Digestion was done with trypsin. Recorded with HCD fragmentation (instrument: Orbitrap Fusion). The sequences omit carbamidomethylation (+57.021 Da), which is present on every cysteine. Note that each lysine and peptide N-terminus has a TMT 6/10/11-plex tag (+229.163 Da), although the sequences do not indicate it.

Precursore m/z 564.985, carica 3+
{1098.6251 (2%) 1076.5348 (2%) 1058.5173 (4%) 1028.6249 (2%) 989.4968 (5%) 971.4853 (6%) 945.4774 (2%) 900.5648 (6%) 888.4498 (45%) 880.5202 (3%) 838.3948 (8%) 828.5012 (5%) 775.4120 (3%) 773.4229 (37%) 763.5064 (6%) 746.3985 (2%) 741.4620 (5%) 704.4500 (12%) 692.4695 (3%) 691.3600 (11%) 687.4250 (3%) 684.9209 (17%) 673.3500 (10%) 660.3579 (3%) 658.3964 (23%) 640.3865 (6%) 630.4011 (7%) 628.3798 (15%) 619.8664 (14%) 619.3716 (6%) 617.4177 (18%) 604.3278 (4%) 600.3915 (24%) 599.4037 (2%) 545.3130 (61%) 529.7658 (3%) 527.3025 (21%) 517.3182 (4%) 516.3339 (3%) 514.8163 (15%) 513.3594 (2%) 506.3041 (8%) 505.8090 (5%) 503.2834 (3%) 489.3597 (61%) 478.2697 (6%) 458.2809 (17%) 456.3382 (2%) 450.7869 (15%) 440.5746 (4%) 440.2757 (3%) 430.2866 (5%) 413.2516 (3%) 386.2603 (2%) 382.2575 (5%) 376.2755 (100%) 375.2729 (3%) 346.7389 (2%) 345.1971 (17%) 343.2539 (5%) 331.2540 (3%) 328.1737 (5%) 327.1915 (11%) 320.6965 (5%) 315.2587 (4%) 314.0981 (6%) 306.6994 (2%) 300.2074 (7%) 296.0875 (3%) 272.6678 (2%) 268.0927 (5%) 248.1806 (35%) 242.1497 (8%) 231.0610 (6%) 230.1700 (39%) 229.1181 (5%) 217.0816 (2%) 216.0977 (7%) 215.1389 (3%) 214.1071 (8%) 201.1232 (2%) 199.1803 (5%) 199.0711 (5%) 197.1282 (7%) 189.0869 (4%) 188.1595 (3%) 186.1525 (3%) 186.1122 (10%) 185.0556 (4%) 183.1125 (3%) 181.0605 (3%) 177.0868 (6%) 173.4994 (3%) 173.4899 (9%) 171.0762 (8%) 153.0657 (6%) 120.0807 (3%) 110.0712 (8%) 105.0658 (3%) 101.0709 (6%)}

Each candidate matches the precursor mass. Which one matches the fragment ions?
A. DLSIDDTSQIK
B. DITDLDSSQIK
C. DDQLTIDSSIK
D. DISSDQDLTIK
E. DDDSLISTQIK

It is A, DLSIDDTSQIK. Count of matched b and y ions: 12 for A, 8 for B, 3 for C, 5 for D and 7 for E.

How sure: 99%
Annotation:
101.0709  immonium Q
171.0762  internal TS-H2O
183.1125  internal LS-H2O
189.0869  internal TS
199.0711  internal DT-H2O
201.1232  internal LS
216.0977  internal SQ
217.0816  internal DT
229.1181  internal ID
230.1700  cleaved tag
231.0610  internal DD
242.1497  internal QI
345.1971  b1
376.2755  y1
430.2866  a2
458.2809  b2
489.3597  y2
517.3182  a3
527.3025  b3-H2O
545.3130  b3
599.4037  y3-H2O
600.3915  y3-NH3
617.4177  y3
630.4011  a4
640.3865  b4-H2O
658.3964  b4
687.4250  y4-NH3
704.4500  y4
773.4229  b5
888.4498  b6
971.4853  b7-H2O
989.4968  b7
1058.5173  b8-H2O
1076.5348  b8